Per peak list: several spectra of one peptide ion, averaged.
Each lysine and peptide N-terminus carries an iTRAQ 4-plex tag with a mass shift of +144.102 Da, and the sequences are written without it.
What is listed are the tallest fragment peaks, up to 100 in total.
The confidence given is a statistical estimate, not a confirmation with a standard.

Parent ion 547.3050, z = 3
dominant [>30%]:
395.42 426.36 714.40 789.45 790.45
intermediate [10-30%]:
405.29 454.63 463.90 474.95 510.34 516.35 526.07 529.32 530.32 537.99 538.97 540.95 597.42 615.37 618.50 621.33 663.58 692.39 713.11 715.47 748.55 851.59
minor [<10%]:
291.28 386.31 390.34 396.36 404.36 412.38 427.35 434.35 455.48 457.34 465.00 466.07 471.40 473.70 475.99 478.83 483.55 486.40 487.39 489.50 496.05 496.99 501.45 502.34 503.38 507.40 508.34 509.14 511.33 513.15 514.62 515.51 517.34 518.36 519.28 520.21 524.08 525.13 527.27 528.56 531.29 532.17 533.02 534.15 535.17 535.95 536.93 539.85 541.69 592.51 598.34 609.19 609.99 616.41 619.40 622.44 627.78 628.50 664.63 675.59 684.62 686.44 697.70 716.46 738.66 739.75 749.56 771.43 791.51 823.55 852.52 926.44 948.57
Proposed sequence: AVAASAVHPASEGGK (confidence 0.99)
Modified residues: only the fixed ones | Elemental formula: C65[13C]6H118N20[15N]2O22 | Matched intensity: 57% | From protein: Dihydrolipoyllysine-residue acetyltransferase component 5 of pyruvate dehydrogenase complex, chloroplastic (EMB3003, Q9C8P0) | Organism: Arabidopsis thaliana | Order not shown by the fragments: S5-A6, S11-E12
Labelled peaks: 291.28 y1; 386.31 b3; 395.42 y7++; 405.29 y3; 426.36 b8++; 457.34 b4; 463.90 y8++; 474.95 b9++; 510.34 b10++; 516.35 y4-H2O or a5; 597.42 b6-H2O; 598.34 b6-H2O isotope; 615.37 b6; 616.41 b6 isotope; 618.50 b12++; 621.33 y5; 622.44 y5 isotope; 663.58 y13++; 692.39 y6; 713.11 y14++; 714.40 b7; 715.47 b7 isotope; 789.45 y7; 790.45 y7 isotope; 851.59 b8; 852.52 b8 isotope; 926.44 y8; 948.57 b9

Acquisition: Sample species: Arabidopsis thaliana. Ions fragmented via CID. Expect fragment mass errors of up to 0.5 m/z.